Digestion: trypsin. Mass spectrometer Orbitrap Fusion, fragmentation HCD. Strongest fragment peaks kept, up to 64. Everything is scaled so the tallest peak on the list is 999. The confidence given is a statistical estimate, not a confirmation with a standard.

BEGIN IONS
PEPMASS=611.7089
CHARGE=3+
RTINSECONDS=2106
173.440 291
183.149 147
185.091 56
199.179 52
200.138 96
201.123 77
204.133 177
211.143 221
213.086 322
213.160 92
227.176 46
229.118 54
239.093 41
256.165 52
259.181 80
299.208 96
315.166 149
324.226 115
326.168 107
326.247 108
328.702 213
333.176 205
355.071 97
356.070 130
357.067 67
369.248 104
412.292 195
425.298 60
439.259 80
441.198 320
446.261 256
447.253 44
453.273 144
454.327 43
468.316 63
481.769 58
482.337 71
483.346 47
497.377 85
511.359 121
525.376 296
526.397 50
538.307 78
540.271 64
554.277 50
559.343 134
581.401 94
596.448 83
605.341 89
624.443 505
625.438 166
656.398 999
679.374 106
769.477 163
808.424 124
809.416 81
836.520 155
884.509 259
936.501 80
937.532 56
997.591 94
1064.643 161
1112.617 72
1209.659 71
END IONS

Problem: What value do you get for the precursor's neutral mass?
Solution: The expression (m/z − 1.00728) × 3 evaluates to 1832.105 Da.

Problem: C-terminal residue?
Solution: Lysine (K)

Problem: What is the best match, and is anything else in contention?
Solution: AKVIIVPDIDLPLIEGK (confidence 0.99)

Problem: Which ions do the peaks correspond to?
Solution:
204.133: y2
333.176: y3
446.261: y4
559.343: y5
656.398: y6
328.702: y6(2+)
769.477: y7
884.509: y8
997.591: y9
1112.617: y10
1209.659: y11
605.341: y11(2+)
200.138: b2
299.208: b3
412.292: b4
525.376: b5
624.443: b6
836.520: b8
1064.643: b10
315.166: y3-H2O
497.377: a5
596.448: a6
183.149: internal LP-CO
185.091: internal PD-CO
199.179: internal II-CO
201.123: internal DI-CO
211.143: internal LP
213.086: internal PD
213.160: internal VI
227.176: internal II
229.118: internal DI
324.226: internal LPL
326.168: internal PDI
441.198: internal PDID
453.273: internal PLIE

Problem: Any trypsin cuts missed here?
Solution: Count: 1. Location: after K2.

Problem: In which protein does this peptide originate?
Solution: UDP-3-O-acylglucosamine N-acyltransferase (lpxD, Q8R6D9), residues 55 to 71.

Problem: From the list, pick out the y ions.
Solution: y2, y3, y4, y5, y6, y7, y8, y9, y10 and y11.